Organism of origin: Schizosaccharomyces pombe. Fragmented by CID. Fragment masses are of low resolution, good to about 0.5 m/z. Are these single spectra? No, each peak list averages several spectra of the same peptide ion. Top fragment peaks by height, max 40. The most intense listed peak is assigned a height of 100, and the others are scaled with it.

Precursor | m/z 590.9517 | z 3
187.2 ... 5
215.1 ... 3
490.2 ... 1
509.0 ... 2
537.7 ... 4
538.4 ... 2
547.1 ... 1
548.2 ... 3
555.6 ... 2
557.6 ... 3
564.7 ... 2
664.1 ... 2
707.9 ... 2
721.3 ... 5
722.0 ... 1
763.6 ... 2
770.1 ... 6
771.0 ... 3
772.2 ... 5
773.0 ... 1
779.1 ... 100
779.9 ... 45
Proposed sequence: TIDDNVHSNNLSWQK
Confidence: probable, 90%
Modified residues: none
Molecular formula: C75H115N23O27
Matched intensity: 59%
Protein match: Small ribosomal subunit protein mS35 (rsm24, Q09705)
Residues: 62-76
Species: Schizosaccharomyces pombe
Residues the ladder does not order: T1-I2, N5-L11, S12-K15
Matched peaks: y13++ 779.1 | y12++ 721.3 | a2 187.2 | b2 215.1 | y4 548.2 | y11++ 664.1